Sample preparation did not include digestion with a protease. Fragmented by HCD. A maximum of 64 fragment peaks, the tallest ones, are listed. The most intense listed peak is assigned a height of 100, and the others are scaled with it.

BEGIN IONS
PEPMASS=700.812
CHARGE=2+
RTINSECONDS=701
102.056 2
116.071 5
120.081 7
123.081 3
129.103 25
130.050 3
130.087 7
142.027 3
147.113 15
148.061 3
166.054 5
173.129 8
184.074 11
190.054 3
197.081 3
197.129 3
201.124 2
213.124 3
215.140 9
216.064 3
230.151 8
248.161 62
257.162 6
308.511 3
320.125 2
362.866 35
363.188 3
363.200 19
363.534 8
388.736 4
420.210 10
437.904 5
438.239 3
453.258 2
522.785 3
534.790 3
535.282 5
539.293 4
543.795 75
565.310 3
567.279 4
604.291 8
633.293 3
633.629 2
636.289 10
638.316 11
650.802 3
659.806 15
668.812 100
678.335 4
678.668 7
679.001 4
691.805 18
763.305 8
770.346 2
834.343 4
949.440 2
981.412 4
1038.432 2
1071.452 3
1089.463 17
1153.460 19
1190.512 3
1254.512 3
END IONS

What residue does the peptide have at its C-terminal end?
Lysine, K.

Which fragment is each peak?
147.113 y1
248.161 y2
363.188 y3
420.210 y4
567.279 y5
638.316 y6
636.289 y11 2+
763.305 b6
834.343 b7
981.412 b8
1038.432 b9
1153.460 b10
1254.512 b11
129.103 y1-H2O
130.087 y1-NH3
230.151 y2-H2O
604.291 y11-CH4SO 2+
770.346 b7-CH4SO
1089.463 b10-CH4SO
1190.512 b11-CH4SO
102.056 a1
668.812 parent-CH4SO 2+
691.805 parent-H2O 2+
320.125 FGD internal
120.081 immonium F

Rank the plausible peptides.
1) ETRM(ox)NDAFGDTK: near certain, 99%

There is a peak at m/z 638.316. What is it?
The peak at m/z 638.316 is the ion y6, which here means the last 6 residues (AFGDTK), charge 1+.

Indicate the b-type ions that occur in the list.
b6, b7, b8, b9, b10 and b11.

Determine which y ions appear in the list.
y1, y2, y3, y4, y5, y6 and y11.